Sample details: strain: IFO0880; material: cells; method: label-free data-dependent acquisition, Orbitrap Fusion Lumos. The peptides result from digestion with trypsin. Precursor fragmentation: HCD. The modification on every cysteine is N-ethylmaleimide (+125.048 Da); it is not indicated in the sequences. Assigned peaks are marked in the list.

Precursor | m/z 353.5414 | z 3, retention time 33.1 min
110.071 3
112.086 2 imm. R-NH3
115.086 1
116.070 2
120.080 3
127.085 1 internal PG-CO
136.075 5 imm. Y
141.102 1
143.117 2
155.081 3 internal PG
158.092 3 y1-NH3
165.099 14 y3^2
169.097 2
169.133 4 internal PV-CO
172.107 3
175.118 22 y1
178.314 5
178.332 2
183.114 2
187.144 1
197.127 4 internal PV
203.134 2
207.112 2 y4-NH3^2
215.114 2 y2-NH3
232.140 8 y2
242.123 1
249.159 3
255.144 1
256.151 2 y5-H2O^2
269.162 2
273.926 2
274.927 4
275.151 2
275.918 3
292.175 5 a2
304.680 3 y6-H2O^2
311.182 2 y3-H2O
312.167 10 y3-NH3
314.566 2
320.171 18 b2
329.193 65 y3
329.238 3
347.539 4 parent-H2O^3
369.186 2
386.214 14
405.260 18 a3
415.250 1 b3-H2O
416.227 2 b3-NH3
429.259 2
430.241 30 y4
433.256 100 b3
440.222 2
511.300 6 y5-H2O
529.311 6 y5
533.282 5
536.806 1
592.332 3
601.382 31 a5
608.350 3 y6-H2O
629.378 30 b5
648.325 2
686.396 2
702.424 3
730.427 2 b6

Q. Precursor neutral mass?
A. In daltons, 1057.602, from (m/z − 1.00728) × 3.

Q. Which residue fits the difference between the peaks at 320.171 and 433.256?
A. gap=113.085; residue=leucine or isoleucine (L/I); residue mass=113.084

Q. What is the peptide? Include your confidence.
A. {"RYLPVTPGR": "secure, 99%"}

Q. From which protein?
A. Large ribosomal subunit protein uL2m (RHTO0S_03e01838g, A0A061ATI6, Rhodotorula toruloides), residues 62 to 70; it is shared, with other genes numbering 2.

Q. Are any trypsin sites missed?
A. 1 skipped, after R1.

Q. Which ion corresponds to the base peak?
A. You are looking at b3 at m/z 433.256, which corresponds to the first 3 residues (RYL), charge 1+.

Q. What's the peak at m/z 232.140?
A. m/z 232.140: y2, the last 2 residues (GR), charge 1+.